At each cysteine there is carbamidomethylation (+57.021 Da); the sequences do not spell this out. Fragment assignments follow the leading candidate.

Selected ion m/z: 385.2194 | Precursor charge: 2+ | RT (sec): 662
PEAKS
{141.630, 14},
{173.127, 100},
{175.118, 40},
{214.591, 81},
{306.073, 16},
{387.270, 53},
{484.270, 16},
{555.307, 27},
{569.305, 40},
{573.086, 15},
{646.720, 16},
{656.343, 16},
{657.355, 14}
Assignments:
* 175.12 = y1
* 484.27 = y4
* 555.31 = y5
* 656.34 = y6
Likeliest peptide: LTATAHR [0.98]
Elemental formula: C32H56N12O10 | Calculated monoisotopic mass: 768.4242 Da | Precursor mass error: +0.0 ppm | Explained intensity: 22% | Bonds covered: 4 of 6 | Protein: Mycosin-3 (mycP3, O53695) | Position in protein: 371-377 | Order not shown by the fragments: T4-H6

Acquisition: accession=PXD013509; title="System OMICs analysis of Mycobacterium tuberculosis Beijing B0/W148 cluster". Species sampled: Mycobacterium tuberculosis. Sample conditions: material: cells; medium: Middlebrook 7H9 with OADC; extract: whole-cell lysate, in-gel trypsin digest. For digestion, trypsin was used. Spectra were acquired on Q Exactive.